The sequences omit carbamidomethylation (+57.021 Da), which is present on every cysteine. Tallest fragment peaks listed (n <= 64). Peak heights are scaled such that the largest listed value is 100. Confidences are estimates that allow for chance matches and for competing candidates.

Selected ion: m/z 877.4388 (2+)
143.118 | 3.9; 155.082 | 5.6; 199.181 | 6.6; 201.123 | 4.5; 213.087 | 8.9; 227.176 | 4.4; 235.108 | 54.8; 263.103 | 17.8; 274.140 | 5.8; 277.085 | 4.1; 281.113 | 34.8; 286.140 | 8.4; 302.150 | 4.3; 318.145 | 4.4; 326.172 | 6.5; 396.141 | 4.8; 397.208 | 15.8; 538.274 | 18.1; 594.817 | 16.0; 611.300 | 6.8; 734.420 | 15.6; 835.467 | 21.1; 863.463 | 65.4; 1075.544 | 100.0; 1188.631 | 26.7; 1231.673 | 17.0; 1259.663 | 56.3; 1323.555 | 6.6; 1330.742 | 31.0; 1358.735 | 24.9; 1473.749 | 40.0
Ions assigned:
| m/z | ion |
|---|---|
| 281.113 | y2 |
| 396.141 | y3 |
| 227.176 | b2 |
| 734.420 | b6 |
| 863.463 | b7 |
| 1075.544 | b9 |
| 538.274 | b9++ |
| 1188.631 | b10 |
| 594.817 | b10++ |
| 1259.663 | b11 |
| 1358.735 | b12 |
| 1473.749 | b13 |
| 263.103 | y2-H2O |
| 199.181 | a2 |
| 835.467 | a7 |
| 1231.673 | a11 |
| 1330.742 | a12 |
| 213.087 | internal PD |
| 286.140 | internal AVD |
| 326.172 | internal PDL |
| 397.208 | internal PDLA |
| 611.300 | internal PDLAVD |
Suggested sequence: IITRYSEPDLAVDFD, probability 99%
Molecular formula: C79H120N18O27
Calculated mass: 1752.8570 Da
Error: +3.4 ppm
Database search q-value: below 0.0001
From protein: Calpain-1 catalytic subunit (Capn1, O35350)
Position in protein: 658-672
Measured neutral mass: 1752.863 Da
Stretches of unproven order: T3-S6, P8-D9, F14-D15

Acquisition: Data were acquired on peptides that had not been treated with a protease. Data were collected on Q Exactive.